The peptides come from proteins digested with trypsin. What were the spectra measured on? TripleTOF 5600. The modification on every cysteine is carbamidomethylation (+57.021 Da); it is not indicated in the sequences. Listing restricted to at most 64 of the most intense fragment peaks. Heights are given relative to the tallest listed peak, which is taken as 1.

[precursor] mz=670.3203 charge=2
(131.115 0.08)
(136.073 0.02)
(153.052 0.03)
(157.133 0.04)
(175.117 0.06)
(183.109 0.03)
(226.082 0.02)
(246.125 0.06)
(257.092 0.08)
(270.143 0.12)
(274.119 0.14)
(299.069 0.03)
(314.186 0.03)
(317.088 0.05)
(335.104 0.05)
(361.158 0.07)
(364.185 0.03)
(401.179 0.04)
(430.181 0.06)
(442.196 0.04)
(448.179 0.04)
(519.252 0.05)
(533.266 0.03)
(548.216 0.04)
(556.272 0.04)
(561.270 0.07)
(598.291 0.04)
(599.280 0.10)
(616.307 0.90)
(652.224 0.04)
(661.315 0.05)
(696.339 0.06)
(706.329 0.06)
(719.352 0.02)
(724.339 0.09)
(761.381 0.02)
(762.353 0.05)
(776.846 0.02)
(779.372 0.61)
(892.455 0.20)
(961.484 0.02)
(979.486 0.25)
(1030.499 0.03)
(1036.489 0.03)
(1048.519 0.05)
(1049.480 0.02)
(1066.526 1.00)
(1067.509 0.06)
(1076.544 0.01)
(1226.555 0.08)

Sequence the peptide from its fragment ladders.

The precursor at m/z 670.3203, charge 2+, has a neutral mass of 1338.626 Da.

Take water plus a proton (19.018) as the start and read the y series from the C-terminus:
y1 175.117: +156.099 = R
y ion 519.252: +344.135 = a gap (residues unknown)
y ion 616.307: +97.055 = P
y ion 779.372: +163.065 = Y
y ion 892.455: +113.083 = L/I
y ion 979.486: +87.031 = S
y ion 1066.526: +87.040 = S
y ion 1226.555: +160.029 = C(+57.02)
From: last y ion; to: whole peptide (MH+); difference: 113.08 = L/I

Take a proton (1.007) as the start and read the b series from the N-terminus:
b2 274.119: +273.112 = a mass that would fit C(+57.02) + L/I, or S + W
b3 361.158: +87.039 = S
b4 448.179: +87.021 = S
b5 561.270: +113.091 = L/I
b6 724.339: +163.069 = Y
b ion 1036.489: +312.150 = a gap (residues unknown)
Going from the last b ion to the whole peptide (MH+ minus water): 285.13 = a mass that would fit E + R, or V + W

b 1036.489 plus y 519.252 differs from the neutral mass plus two protons by 215.10 = a mass that would fit N + T, or Q + S
b 1036.489 plus y 175.117 differs from the neutral mass plus two protons by 129.03 = E

These steps get as far as LCSSLYP{215.10}ER, leaving the gaps open. L is written for L/I.

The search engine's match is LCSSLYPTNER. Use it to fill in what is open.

- TN: calculated 215.091, observed 215.10
Calculated mass 1338.624 Da; observed 1338.626 Da.

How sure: 0.99
Fragment matches:
* 1066.526 = y9
* 616.307 = y5
* 779.372 = y6
* 979.486 = y8
* 892.455 = y7
* 274.119 = b2
* 599.280 = y5-NH3
* 724.339 = b6
* 1226.555 = y10
* 561.270 = b5
* 361.158 = b3
* 175.117 = y1
* 430.181 = b4-H2O
* 696.339 = a6
* 246.125 = a2
* 706.329 = b6-H2O
* 762.353 = y6-NH3
* 1048.519 = y9-H2O
* 335.104 = internal-CSS
* 661.315 = parent-H2O(2+)
* 519.252 = y4
* 401.179 = y3-NH3
* 598.291 = y5-H2O
* 442.196 = internal-PTNE
* 448.179 = b4
* 364.185 = internal-SLY
* 1036.489 = b9
* 136.073 = immonium Y
* 961.484 = y8-H2O
* 1049.480 = y9-NH3